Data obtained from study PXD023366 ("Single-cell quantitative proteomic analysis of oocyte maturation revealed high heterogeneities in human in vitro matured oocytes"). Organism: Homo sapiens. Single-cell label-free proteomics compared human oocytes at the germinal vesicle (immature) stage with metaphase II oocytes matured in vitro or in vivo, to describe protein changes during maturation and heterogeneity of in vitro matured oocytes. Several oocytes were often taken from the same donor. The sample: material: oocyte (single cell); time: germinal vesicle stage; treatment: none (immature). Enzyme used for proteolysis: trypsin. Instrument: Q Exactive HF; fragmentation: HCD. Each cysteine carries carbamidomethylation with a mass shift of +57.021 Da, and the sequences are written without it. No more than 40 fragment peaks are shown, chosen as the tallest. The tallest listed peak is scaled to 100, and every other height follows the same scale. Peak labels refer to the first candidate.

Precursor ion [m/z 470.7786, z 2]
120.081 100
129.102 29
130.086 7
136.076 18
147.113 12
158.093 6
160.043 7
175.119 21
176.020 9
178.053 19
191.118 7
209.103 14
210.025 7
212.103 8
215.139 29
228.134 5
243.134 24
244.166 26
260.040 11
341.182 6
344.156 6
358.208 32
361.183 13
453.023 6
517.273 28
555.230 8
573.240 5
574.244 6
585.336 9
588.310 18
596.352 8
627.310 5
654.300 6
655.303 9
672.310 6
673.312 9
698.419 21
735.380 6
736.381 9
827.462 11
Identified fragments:
129.102 → y(1)-H2O
130.086 → y(1)-NH3
147.113 → y(1)
215.139 → a(2)
243.134 → b(2)
341.182 → y(3)-NH3
358.208 → y(3)
585.336 → y(5)
698.419 → y(6)
827.462 → y(7)
Assignment: IEILNPNK 0.99
PTMs: none
Calculated monoisotopic mass: 939.5389 Da
Bond coverage: 5 of 7
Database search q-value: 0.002
Source protein: Lactoylglutathione lyase (GLO1, Q04760)
Neutral mass: 939.543 Da
Peptide ends: one end was not made by the enzyme
Order taken from the database: L4-N5, P6-N7